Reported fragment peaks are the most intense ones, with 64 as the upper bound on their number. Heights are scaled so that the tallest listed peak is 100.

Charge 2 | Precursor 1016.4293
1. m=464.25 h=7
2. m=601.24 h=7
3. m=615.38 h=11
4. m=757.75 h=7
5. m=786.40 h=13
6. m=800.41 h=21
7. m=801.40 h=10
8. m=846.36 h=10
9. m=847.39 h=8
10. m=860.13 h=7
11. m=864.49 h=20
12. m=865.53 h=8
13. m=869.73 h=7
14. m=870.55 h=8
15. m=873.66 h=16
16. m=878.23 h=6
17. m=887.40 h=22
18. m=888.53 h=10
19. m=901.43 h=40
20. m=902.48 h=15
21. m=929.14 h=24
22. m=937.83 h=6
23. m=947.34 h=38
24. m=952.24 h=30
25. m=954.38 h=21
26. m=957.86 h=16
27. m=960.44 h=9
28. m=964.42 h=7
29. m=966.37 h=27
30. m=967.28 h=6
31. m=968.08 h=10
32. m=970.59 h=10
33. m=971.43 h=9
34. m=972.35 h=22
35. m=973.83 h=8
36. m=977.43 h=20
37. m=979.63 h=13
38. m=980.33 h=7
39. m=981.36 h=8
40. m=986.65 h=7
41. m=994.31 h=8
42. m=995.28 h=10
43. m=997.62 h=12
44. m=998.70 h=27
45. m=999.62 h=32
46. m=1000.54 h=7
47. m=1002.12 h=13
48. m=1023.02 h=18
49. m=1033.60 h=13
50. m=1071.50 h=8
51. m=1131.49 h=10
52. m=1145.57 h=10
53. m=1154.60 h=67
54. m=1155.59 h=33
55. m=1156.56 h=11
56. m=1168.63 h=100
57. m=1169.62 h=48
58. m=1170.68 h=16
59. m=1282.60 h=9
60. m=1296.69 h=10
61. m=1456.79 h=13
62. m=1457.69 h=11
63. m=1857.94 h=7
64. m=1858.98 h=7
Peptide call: TGQC(cam)EC(cam)QPGITGQHC(pam)ER (confidence 70%); alternatively something unlisted (confidence 30%)
Neutral mass: 2030.844 Da
Ions assigned: [(615.38, "y4"), (800.41, "y6"), (801.40, "y6 iso1"), (846.36, "b7-H2O"), (864.49, "b7 or y14-H2O^2+"), (873.66, "y14^2+"), (901.43, "y7"), (902.48, "y7 iso1"), (1071.50, "y9"), (1131.49, "b10"), (1168.63, "y10"), (1169.62, "y10 iso1"), (1296.69, "y11"), (1456.79, "y12"), (1457.69, "y12 iso1"), (1857.94, "b16"), (1858.98, "b16 iso1")]

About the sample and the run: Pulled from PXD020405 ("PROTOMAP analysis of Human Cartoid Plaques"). The sample comes from Homo sapiens. The sample: material: carotid atherosclerotic plaque tissue; clinical group: carotid atherosclerosis; method: SDS-PAGE in-gel tryptic digest, label-free LC-MS/MS; fraction: gel band 1. The peptides come from proteins digested with trypsin. The peptide ions were fragmented by CID. Fragment masses are of low resolution, good to about 0.5 m/z.